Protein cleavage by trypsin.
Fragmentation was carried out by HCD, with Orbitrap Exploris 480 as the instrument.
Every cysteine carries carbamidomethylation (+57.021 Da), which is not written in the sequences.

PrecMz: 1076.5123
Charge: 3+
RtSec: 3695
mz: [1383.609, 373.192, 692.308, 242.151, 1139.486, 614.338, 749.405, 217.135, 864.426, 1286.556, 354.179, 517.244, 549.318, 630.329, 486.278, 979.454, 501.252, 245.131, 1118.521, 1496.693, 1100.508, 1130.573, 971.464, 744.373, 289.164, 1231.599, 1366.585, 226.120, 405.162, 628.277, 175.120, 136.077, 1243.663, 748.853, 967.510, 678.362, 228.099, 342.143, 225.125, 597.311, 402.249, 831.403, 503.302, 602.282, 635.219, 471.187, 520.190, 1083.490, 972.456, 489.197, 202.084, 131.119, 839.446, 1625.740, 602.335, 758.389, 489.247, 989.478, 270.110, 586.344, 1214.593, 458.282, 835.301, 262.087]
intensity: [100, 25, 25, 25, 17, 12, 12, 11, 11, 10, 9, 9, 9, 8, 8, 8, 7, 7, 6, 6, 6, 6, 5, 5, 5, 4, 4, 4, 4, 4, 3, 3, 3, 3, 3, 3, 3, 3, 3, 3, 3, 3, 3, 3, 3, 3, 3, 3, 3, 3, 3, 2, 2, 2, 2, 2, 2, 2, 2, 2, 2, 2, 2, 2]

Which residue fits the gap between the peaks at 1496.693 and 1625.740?
Gap: 129.047 | Match: glutamate (E) | Residue mass: 129.043

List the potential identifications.
IQMLQPQQYINSGTEIPFCDDAEFLNR [high]

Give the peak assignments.
y11 1383.609, b3 373.192, y11^2+ 692.308, b2 242.151, y9 1139.486, b5 614.338, y6 749.405, int PF-CO 217.135, y7 864.426, y10 1286.556, int QPQ 354.179, int PQQY 517.244, y4 549.318, int PQQYI 630.329, b4 486.278, y8 979.454, int QMLQ 501.252, int PF 245.131, y12 1496.693, b9 1130.573, int PQQYIN 744.373, y2 289.164, y11-NH3 1366.585, int QP 226.120, int PFC 405.162, y1 175.120, imm. Y 136.077, b10 1243.663, y12^2+ 748.853, b8 967.510, y5 678.362, b2-NH3 225.125, b5-NH3 597.311, y3 402.249, int PFCDD 635.219, int PFCD 520.190, int NS 202.084, b7 839.446, y13 1625.740, a5 586.344, a4 458.282

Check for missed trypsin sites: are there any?
Missed cleavages: none.

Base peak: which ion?
m/z 1383.609, ion y11, the last 11 residues (PFCDDAEFLNR), charge 1+.